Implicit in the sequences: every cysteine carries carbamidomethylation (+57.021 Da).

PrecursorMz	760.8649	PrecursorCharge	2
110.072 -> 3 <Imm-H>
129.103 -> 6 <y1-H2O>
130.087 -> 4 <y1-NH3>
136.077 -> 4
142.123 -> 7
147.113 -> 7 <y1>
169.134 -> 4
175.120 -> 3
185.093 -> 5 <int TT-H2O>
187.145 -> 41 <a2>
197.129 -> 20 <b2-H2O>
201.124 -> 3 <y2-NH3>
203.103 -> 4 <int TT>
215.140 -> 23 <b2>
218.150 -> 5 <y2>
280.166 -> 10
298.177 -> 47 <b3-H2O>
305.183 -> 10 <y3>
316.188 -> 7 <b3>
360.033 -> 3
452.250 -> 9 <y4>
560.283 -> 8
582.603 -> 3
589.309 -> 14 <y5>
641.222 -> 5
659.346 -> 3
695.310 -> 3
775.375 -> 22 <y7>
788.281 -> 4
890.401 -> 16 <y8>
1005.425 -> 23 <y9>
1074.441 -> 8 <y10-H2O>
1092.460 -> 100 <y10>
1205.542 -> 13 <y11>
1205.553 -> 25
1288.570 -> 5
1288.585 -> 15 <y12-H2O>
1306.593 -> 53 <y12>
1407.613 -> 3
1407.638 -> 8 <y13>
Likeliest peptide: ITTLSDDGEHFSAK
Certainty: secure
Precursor error: -0.1 ppm
Share of listed intensity explained: 84%
Bond coverage: 12 of 13
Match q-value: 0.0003
Precursor neutral mass: 1519.715 Da
Order not shown by the fragments: G8-E9

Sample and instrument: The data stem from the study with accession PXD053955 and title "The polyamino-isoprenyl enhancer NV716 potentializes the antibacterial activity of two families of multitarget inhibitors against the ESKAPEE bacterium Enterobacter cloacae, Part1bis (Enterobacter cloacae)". The biological source of the sample is Enterobacter cloacae. Conditions of this sample: strain: ATCC 23355; material: cell lysate; extract: streptavidin enrichment of click-labelled proteins. The peptides come from proteins digested with trypsin. These spectra were measured on Q Exactive Plus. Where isotope peaks gave a fragment's charge, it was converted to its singly charged m/z.